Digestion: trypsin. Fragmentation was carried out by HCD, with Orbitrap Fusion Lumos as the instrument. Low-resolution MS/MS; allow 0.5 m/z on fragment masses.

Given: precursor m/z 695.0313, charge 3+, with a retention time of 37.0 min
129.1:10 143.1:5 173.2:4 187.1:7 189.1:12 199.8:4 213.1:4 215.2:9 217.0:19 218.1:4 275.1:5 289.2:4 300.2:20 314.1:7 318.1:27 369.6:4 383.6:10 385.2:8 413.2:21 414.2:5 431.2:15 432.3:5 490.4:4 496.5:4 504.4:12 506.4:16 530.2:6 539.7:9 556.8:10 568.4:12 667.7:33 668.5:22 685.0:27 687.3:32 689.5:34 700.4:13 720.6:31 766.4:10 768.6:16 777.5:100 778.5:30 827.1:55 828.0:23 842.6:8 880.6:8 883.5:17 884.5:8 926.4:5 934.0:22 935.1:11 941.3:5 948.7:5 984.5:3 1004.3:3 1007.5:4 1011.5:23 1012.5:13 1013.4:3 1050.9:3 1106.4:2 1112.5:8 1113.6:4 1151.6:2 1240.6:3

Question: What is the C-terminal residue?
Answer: R = arginine.

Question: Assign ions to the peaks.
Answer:
m/z 289.2: y2
m/z 1011.5: y9
m/z 506.4: y9^2+
m/z 1112.5: y10
m/z 556.8: y10^2+
m/z 1240.6: y11
m/z 685.0: y12^2+
m/z 720.6: y13^2+
m/z 777.5: y14^2+
m/z 827.1: y15^2+
m/z 883.5: y16^2+
m/z 934.0: y17^2+
m/z 217.0: b2
m/z 318.1: b3
m/z 431.2: b4
m/z 530.2: b5
m/z 300.2: b3-H2O
m/z 413.2: b4-H2O
m/z 1151.6: b11-H2O
m/z 189.1: a2
m/z 687.3: a7
m/z 414.2: b4-H2O isotope
m/z 432.3: b4 isotope
m/z 1012.5: y9 isotope
m/z 1113.6: y10 isotope

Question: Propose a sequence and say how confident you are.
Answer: SETLVNAQQTPLGTPKENR (0.98)

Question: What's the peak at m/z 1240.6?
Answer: The peak at m/z 1240.6 comes from y11, that is, the last 11 residues (QTPLGTPKENR), charge 1+.

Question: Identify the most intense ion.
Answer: m/z 777.5 corresponds to y14^2+, i.e. the last 14 residues (NAQQTPLGTPKENR), charge 2+.

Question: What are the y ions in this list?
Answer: y2, y9, y10, y11, y12, y13, y14, y15, y16 and y17.